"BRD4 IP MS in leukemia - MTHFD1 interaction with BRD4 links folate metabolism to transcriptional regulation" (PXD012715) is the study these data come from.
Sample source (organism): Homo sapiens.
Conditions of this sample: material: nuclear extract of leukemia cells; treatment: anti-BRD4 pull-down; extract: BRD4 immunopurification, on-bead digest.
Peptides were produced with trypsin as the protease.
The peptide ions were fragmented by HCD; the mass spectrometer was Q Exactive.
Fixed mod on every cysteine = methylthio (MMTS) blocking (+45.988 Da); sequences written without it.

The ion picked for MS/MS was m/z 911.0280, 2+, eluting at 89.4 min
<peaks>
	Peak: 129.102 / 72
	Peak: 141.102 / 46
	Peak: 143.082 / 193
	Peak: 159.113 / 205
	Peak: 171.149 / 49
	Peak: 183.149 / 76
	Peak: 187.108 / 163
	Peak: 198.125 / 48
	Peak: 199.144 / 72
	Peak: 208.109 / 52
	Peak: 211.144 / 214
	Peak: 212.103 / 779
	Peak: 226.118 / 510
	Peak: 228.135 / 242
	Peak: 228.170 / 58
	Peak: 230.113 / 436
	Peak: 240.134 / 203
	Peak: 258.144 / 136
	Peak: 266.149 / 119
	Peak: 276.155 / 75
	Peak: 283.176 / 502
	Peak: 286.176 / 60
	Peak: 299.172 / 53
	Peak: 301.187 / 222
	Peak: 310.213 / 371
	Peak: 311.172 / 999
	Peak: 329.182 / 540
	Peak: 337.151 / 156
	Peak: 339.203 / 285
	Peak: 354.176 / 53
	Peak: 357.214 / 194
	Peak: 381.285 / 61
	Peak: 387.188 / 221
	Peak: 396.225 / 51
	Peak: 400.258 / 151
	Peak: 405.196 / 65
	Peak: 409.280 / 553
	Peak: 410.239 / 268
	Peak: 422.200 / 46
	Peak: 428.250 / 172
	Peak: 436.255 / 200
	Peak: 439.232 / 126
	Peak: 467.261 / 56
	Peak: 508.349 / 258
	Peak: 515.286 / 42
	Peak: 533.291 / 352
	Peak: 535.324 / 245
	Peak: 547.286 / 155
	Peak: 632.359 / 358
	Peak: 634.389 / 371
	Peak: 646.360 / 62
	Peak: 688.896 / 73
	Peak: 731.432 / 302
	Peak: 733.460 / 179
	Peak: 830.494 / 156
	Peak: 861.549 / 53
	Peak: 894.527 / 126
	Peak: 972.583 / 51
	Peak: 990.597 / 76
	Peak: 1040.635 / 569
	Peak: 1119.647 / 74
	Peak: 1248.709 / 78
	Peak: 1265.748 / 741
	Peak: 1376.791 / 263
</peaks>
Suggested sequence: AASVVQPQPLVVVKEEK
Est. probability: 99%
Not ruled out: -
Mods: none | Formula: C82H141N21O25 | Calculated mass: 1820.0407 Da | Error: +0.4 ppm | Source protein: Bromodomain-containing protein 4 (BRD4, O60885) | Location: 1098-1114 | Protein's organism: Homo sapiens | Precursor neutral mass: 1820.041 Da
Interpreted peaks: b4-H2O (311.172), b3-H2O (212.103), y11 (1265.748), y9 (1040.635), internal PLVV (409.280), b4 (329.182), internal QP (226.118), b3 (230.113), internal PLV (310.213), internal PQPLVV (634.389), y5 (632.359), y4 (533.291), y6 (731.432), internal QPL (339.203), b5-H2O (410.239), y12-NH3 (1376.791), internal PLVVV (508.349), internal PQPLV (535.324), internal VQ (228.135), a4 (301.187), y3-H2O (387.188), internal PL (211.144), internal SV-CO (159.113), internal PQPL (436.255), internal VKE (357.214), b2 (143.082), b5 (428.250), internal SV (187.108), y7 (830.494), a5 (400.258), y2-H2O (258.144), y11-NH3 (1248.709), internal PL-CO (183.149), y2 (276.155), y12-NH3++ (688.896), internal VV (199.144), y1-H2O (129.102), y3 (405.196), internal SVV (286.176), internal VK (228.170), internal QPQ (354.176), internal VV-CO (171.149), internal QP-CO (198.125), y4-H2O (515.286)